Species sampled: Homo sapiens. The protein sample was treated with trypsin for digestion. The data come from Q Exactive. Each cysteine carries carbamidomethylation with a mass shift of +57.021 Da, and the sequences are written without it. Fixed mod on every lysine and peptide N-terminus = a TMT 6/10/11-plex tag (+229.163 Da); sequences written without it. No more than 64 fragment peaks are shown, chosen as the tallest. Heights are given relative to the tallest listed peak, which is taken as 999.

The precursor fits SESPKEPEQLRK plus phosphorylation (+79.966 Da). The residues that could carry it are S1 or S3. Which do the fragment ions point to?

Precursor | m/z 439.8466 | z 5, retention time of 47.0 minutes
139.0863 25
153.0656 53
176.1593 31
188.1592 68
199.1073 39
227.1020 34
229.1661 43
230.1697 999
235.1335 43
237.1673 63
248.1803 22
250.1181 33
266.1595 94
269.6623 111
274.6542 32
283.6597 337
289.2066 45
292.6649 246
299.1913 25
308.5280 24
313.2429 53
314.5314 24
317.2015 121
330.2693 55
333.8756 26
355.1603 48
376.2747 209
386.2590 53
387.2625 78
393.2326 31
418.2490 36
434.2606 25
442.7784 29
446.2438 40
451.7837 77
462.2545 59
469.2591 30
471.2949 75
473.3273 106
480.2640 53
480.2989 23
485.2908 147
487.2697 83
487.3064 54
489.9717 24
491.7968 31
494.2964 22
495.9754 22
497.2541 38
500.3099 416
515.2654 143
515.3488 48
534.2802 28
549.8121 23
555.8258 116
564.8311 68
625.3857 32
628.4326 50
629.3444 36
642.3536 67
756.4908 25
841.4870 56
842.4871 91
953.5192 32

Localized to S3: SES[+79.9663]PKEPEQLRK. b1 at 317.2015 and b2 at 446.2438 will fit S3 but will not fit S1.

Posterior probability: 99%
Peak annotations: cleaved tag = 230.1697, y6^2+ = 500.3099, y1 = 376.2747, b5-H3PO4^2+ = 485.2908, b3-H3PO4 = 515.2654, b1 = 317.2015, y7-H2O^2+ = 555.8258, y4^2+ = 387.2625, y5^2+ = 451.7837, y7^2+ = 564.8311, y3-NH3 = 628.4326, internal PEQ = 355.1603, y2-NH3 = 515.3488, a1 = 289.2066, b2 = 446.2438, a2 = 418.2490, y6-NH3^2+ = 491.7968, y5-H2O^2+ = 442.7784, b5^2+ = 534.2802, y6^3+ = 333.8756, y4-NH3 = 756.4908, b6-H3PO4^2+ = 549.8121, y8^3+ = 495.9754